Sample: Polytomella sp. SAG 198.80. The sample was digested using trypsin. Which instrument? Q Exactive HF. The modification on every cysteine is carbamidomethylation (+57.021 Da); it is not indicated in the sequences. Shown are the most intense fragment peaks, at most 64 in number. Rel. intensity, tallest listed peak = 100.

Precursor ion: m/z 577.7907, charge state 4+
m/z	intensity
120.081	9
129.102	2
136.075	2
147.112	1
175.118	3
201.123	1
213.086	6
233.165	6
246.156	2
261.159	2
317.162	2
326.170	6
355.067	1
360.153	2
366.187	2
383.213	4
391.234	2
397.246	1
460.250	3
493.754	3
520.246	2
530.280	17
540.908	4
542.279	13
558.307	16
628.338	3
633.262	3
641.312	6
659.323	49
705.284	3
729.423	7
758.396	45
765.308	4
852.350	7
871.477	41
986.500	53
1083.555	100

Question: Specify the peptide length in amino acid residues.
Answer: Residue count: 19.

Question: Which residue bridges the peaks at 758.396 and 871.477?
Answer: The spacing of 113.081 matches leucine or isoleucine (L/I), whose residue mass is 113.084.

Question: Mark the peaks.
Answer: 175.118: y1 +R, 246.156: y2 +A, 383.213: y3 +H, 530.280: y4 +F, 659.323: y5 +E, 758.396: y6 +V, 871.477: y7 +L, 986.500: y8 +D, 493.754: y8(2+), 1083.555: y9 +P, 542.279: y9(2+), 261.159: b2 +IF, 317.162: b5(2+) +EDK, 366.187: y3-NH3, 641.312: y5-H2O, 233.165: a2, 201.123: int(SI), 213.086: int(PD), 326.170: int(PDL), 360.153: int(FPD), 120.081: Imm-F

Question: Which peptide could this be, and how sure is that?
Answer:
* IFEDKMNSIFPDLVEFHAR - 0.99

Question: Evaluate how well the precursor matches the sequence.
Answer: The theoretical value, m/z 577.7912, yields a relative error of -0.9 ppm.

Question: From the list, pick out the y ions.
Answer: y1, y2, y3, y4, y5, y6, y7, y8 and y9.

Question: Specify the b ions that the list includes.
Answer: b2 and b5.